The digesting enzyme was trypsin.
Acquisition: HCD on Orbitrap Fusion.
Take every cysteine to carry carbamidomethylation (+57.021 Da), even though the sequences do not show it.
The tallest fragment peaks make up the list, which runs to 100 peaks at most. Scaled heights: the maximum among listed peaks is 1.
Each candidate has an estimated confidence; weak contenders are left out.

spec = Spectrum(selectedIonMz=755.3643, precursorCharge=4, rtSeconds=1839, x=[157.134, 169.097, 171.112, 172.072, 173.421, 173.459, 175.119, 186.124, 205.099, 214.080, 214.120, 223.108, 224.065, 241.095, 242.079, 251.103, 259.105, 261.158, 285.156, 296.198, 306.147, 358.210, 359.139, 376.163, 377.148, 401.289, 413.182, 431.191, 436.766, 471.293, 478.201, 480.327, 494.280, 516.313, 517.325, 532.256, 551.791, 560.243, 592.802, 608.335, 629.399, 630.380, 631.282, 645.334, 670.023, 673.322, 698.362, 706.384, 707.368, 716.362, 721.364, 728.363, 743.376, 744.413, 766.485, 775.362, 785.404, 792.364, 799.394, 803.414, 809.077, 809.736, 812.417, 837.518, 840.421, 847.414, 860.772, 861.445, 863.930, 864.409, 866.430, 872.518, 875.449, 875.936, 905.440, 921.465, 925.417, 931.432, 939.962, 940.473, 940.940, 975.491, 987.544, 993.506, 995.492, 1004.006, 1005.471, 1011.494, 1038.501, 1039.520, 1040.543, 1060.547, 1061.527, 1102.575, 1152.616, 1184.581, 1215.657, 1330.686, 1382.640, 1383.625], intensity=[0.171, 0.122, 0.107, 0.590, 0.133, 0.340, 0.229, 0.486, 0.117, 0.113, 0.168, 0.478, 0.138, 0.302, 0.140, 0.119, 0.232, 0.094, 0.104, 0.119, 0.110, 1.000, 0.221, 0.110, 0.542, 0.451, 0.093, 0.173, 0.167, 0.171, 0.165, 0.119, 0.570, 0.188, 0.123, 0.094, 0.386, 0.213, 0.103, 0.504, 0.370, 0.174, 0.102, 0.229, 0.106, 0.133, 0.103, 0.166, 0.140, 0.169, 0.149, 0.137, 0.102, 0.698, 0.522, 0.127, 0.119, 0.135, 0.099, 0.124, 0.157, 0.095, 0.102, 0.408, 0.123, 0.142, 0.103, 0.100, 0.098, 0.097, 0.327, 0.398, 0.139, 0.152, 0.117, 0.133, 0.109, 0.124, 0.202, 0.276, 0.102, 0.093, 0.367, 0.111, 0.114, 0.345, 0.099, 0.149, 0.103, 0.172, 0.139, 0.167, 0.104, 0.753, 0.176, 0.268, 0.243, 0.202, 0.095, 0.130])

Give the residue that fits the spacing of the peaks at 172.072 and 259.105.
The peaks are 87.033 apart, matching serine (S) with residue mass 87.032.

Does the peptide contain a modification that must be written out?
Yes. Modification(s): deamidation on N18.

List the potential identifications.
GNSYGDTGFIKEYQQDLN[Deamidated]DKDLDIIR
Confidence: secure

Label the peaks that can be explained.
| m/z | ion |
|---|---|
| 172.072 | b2 |
| 175.119 | y1 |
| 205.099 | internal GF |
| 223.108 | internal SY-CO |
| 241.095 | b3-H2O |
| 242.079 | b3-NH3 |
| 251.103 | internal SY |
| 259.105 | b3 |
| 261.158 | internal FI |
| 306.147 | internal TGF |
| 401.289 | y3 |
| 436.766 | y7(2+) |
| 494.280 | y8(2+) |
| 516.313 | y4 |
| 551.791 | y9(2+) |
| 608.335 | y10(2+) |
| 629.399 | y5 |
| 707.368 | y17(3+) |
| 721.364 | y12-NH3(2+) |
| 785.404 | y13-NH3(2+) |
| 809.077 | y20(3+) |
| 847.414 | y21(3+) |
| 866.430 | y22(3+) |
| 872.518 | y7 |
| 875.449 | y14(2+) |
| 931.432 | y15-NH3(2+) |
| 939.962 | y15(2+) |
| 987.544 | y8 |
| 995.492 | y16-NH3(2+) |
| 1004.006 | y16(2+) |
| 1060.547 | y17(2+) |
| 1102.575 | y9 |
| 1215.657 | y10 |
| 1330.686 | y11 |

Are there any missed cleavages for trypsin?
After K11 and K20; 2 in total.